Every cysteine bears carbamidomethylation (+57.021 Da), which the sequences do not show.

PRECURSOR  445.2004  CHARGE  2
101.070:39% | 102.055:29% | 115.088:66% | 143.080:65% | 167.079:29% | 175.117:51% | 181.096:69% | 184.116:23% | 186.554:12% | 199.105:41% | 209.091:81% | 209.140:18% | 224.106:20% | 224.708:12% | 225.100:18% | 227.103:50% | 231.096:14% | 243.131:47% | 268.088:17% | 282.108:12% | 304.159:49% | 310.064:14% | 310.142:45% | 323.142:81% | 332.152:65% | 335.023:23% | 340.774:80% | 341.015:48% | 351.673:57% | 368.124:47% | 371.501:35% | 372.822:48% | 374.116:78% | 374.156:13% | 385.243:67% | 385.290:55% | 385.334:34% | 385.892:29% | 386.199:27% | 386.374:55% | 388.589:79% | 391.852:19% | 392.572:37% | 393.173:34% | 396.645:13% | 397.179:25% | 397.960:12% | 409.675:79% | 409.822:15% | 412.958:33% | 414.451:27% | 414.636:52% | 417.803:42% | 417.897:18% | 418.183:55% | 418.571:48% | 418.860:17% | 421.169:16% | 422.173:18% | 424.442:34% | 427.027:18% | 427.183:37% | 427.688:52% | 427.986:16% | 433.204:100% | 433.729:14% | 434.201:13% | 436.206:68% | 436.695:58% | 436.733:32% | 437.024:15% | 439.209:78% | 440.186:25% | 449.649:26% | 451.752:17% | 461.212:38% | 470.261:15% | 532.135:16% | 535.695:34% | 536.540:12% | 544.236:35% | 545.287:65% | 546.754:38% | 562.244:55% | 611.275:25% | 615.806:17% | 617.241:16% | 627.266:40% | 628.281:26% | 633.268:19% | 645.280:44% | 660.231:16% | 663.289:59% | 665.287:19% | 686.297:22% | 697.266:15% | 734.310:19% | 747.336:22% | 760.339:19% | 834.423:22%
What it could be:
1) EPTEEER (prob. 99%)
Chemical formula: C35H56N10O17; Cleavages seen: 6 of 6; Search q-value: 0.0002; Protein's organism: Homo sapiens
Matched peaks:
* 102.06 = a1
* 175.12 = y1
* 199.11 = a2
* 209.09 = b2-H2O
* 227.10 = b2
* 304.16 = y2
* 310.14 = b3-H2O
* 323.14 = y5-H2O++
* 332.15 = y5++
* 433.20 = y3
* 544.24 = y4-H2O
* 562.24 = y4
* 645.28 = y5-H2O
* 663.29 = y5
* 697.27 = b6-H2O
* 760.34 = y6

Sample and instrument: Sample source (organism): Homo sapiens. The sample: strain: HepaRG; material: differentiated HepaRG cells; genotype: vector control. Proteolytic enzyme: trypsin. These spectra were measured on 6550 iFunnel Q-TOF LC/MS.